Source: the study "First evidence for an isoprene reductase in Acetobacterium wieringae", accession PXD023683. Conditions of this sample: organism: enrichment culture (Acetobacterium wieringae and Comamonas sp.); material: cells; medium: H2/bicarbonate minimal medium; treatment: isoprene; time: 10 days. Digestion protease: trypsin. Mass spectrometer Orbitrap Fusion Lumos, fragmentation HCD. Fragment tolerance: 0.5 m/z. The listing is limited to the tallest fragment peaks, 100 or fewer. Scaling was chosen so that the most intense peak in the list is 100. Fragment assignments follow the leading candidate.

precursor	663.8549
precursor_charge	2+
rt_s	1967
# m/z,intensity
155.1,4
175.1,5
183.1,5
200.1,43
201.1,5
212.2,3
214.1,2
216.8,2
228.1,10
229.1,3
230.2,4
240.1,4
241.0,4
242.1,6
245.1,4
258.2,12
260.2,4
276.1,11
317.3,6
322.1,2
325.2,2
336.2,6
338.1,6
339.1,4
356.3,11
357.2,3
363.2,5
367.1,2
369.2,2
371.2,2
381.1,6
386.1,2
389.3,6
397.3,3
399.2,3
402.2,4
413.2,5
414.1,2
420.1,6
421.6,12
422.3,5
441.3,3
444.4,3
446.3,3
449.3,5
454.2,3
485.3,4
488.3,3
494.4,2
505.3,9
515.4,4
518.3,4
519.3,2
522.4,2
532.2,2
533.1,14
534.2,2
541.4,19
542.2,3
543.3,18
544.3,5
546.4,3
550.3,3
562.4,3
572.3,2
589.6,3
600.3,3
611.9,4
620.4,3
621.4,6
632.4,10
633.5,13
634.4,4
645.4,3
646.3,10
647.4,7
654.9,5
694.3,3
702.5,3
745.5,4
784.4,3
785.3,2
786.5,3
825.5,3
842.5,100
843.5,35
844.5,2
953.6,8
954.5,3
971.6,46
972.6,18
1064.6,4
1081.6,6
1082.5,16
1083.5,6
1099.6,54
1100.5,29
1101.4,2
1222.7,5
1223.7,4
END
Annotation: 175.1 [y1], 276.1 [y2], 389.3 [y3], 518.3 [y4], 632.4 [y5], 745.5 [y6], 842.5 [y7], 421.6 [y7(2+)], 971.6 [y8], 1099.6 [y9], 228.1 [b2], 356.3 [b3], 485.3 [b4], 258.2 [y2-18], 825.5 [y7-17], 953.6 [y8-18], 1081.6 [y9-18], 1082.5 [y9-17], 541.4 [y9-18(2+)], 200.1 [a2], 357.2 [b3 13C], 843.5 [y7 13C], 972.6 [y8 13C], 1083.5 [y9-17 13C], 1100.5 [y9 13C]
Peptide: NIQEPLNELTR [99%]
Elemental formula: C56H95N17O20
Precursor mass error: +1.0 ppm
Matched intensity: 60%